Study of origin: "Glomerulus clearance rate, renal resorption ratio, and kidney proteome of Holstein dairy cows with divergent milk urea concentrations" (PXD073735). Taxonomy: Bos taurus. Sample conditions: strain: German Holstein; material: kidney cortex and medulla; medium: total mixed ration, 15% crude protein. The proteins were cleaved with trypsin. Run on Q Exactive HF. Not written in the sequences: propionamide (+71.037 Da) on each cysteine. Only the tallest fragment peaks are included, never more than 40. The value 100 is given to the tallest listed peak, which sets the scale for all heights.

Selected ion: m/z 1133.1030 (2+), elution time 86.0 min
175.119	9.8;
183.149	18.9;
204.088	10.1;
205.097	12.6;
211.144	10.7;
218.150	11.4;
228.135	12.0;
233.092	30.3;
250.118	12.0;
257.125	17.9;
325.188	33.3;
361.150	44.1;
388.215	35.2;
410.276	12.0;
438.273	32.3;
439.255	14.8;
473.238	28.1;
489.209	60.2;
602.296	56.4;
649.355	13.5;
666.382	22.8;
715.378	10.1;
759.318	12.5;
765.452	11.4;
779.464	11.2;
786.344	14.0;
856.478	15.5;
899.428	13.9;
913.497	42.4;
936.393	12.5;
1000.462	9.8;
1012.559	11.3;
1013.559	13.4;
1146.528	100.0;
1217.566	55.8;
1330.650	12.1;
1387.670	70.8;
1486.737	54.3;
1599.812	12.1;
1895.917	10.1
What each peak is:
y(4)+ 388.215
y(8)+ 936.393
y(10)+ +PL 1146.528
y(11)+ +A 1217.566
y(12)+ +L 1330.650
y(13)+ +G 1387.670
y(14)+ +V 1486.737
y(15)+ +I 1599.812
b(4)+ 439.255
b(6)+ +IN 666.382
b(7)+ +I 779.464
b(6)-NH3+ 649.355
int LP-CO 183.149
int LP 211.144
int IN 228.135
int PIN 325.188
int LPIN 438.273
int PLCENM 759.318
Best match: LDLPINIVGLAPLCENMPSGK (90%)
PTMs: only the fixed ones | Bonds covered: 9 of 20 | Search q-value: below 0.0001 | Protein match: Cytosol aminopeptidase (LAP3, P00727) | Order not fixed by the main ion series: L1-P4, I5-N6, P12-L13, C14-M17, P18-K21